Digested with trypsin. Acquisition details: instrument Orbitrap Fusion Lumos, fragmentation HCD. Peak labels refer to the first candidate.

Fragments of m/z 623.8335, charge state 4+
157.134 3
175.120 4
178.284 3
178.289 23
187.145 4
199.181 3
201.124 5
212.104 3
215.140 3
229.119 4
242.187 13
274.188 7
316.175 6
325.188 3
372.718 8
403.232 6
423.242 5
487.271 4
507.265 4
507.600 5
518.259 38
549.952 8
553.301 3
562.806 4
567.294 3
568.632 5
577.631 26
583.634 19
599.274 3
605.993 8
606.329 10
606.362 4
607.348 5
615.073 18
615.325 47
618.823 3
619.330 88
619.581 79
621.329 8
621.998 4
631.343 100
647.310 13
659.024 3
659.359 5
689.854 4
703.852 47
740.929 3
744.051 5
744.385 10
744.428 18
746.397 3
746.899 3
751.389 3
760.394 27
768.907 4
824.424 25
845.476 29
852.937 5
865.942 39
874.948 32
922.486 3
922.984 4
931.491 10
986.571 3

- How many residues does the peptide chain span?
  21 amino acid residues.

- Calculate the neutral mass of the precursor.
  2491.305 Da, which is the difference m/z − 1.00728 multiplied by 4.

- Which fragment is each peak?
  y1 at 175.120; y2 at 274.188; y3 at 403.232; y4 at 518.259; y5 at 631.343; y5^2 at 316.175; y6 at 744.428; y6^2 at 372.718; y7 at 845.476; y7^2 at 423.242; y8^2 at 487.271; b2 at 229.119; b11^2 at 647.310; b12^2 at 703.852; b13^2 at 760.394; b13^3 at 507.265; b14^2 at 824.424; b14^3 at 549.952; b15^2 at 874.948; b15^3 at 583.634; b16^2 at 931.491; b16^3 at 621.329; b17^3 at 659.024; b13-H2O^2 at 751.389; b15-H2O^2 at 865.942; b16-H2O^2 at 922.486; b16-NH3^2 at 922.984; a2 at 201.124; parent-H2O^4 at 619.330; parent-NH3^4 at 619.581; internal TI-CO at 187.145; internal TI at 215.140; b13^3 13C at 507.600; b17^3 13C at 659.359

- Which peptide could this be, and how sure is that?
  DLEKEQQHDGLLLQTILDEVR, secure, 99%

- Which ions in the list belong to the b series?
  b2, b11, b12, b13, b14, b15, b16 and b17.